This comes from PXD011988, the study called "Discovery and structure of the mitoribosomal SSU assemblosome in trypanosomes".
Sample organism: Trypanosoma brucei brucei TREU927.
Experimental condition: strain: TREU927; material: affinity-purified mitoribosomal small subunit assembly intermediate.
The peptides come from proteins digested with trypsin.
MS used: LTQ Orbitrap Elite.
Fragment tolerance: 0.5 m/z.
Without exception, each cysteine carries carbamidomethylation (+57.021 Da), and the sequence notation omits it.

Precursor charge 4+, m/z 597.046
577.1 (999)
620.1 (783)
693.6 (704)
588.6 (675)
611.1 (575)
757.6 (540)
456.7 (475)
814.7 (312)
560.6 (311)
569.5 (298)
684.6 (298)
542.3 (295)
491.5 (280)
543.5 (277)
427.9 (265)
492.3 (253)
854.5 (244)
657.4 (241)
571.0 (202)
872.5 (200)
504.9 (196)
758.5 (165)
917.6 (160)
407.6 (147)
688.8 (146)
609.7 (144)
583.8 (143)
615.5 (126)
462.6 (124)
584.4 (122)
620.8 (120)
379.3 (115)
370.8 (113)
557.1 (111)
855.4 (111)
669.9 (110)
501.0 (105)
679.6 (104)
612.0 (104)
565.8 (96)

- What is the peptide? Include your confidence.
  HFKPGQEVTITFQNTDYGFR
Estimated probability: 0.99

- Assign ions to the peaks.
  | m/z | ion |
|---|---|
| 577.1 | b15+++ |
| 620.1 | b11++ |
| 693.6 | b12++ |
| 611.1 | b11-H2O++ |
| 757.6 | b13++ |
| 814.7 | b14++ |
| 560.6 | b10-H2O++ |
| 569.5 | b10++ |
| 684.6 | b12-H2O++ |
| 542.3 | y4 |
| 854.5 | y7-H2O |
| 657.4 | y5 |
| 872.5 | y7 |
| 379.3 | y3 |
| 855.4 | y7-H2O isotope |
| 501.0 | y8++ |

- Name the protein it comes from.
  Large ribosomal subunit protein uL3m (Tb03.5L5.850, Q580R4), residues 237 to 256.

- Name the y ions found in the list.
  y3, y4, y5, y7 and y8.

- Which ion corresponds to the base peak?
  The identity of the m/z 577.1 peak is b15+++: the first 15 residues (HFKPGQEVTITFQNT), charge 3+.

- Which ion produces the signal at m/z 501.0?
  The identity of the m/z 501.0 peak is y8++: the last 8 residues (QNTDYGFR), charge 2+.